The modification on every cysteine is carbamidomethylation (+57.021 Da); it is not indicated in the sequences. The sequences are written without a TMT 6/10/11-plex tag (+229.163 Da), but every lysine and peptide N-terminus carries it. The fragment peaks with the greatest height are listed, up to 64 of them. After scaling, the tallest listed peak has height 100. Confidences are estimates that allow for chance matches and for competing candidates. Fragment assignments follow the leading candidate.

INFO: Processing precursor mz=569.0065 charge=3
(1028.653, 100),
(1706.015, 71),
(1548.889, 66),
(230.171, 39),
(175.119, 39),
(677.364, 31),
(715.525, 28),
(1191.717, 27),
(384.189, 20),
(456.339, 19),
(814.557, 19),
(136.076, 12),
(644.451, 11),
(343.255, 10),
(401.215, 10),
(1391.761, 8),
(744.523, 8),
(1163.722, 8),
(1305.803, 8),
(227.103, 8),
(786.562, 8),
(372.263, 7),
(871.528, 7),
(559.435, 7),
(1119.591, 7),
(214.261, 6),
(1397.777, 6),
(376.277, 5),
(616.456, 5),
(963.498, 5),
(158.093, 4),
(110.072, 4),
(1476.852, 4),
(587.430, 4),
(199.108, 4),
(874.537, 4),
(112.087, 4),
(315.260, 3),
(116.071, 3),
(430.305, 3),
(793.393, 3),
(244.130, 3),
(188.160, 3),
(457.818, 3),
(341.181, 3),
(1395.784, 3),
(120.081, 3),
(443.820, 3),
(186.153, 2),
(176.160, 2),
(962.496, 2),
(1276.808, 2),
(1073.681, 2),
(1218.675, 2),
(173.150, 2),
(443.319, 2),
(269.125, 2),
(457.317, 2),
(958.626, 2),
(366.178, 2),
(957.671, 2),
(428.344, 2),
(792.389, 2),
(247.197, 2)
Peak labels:
ion	m/z
y1 +R	175.119
y3 +PE	401.215
y5 +YL	677.364
y6 +D	792.389
y8 +AV	962.496
b1 +K	587.430
b2 +G	644.451
b3++ +V	372.263
b4 +A	814.557
b5++ +V	457.317
b6 +D	1028.653
b7 +Y	1191.717
y1-NH3	158.093
y3-NH3	384.189
a1	559.435
a2	616.456
a3	715.525
a4	786.562
a7	1163.722
internal PE-CO	199.108
internal PE	227.103
imm R-NH3	112.087
imm Y	136.076
whole tag	230.171
Ranking:
1. KGVAVDYLPER: 0.99
Formula: C72[13C]8H131N17[15N]2O21 | Mass error: +0.0 ppm | Explained intensity: 57% | Bonds covered: 9 of 10 | Source protein: Prolyl 4-hydroxylase subunit alpha-1 (P4HA1, P13674) | Species: Homo sapiens | Order not shown by the fragments: P9-E10

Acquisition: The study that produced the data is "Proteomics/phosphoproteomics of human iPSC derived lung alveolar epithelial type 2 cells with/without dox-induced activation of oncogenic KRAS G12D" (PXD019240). Biological source: Homo sapiens. Sample details: strain: iPSC line with NKX2-1 GFP and SFTPC tdTomato reporters; material: iPSC-derived alveolar epithelial type 2 cells; genotype: doxycycline-inducible KRAS G12D in AAVS1; extract: whole proteome; tmt mix: doxycycline vs vehicle. Proteins were proteolysed with trypsin. The mass spectrometer was Q Exactive HF-X. Processing: isotope clusters collapsed and converted to charge 1; other peaks left as measured.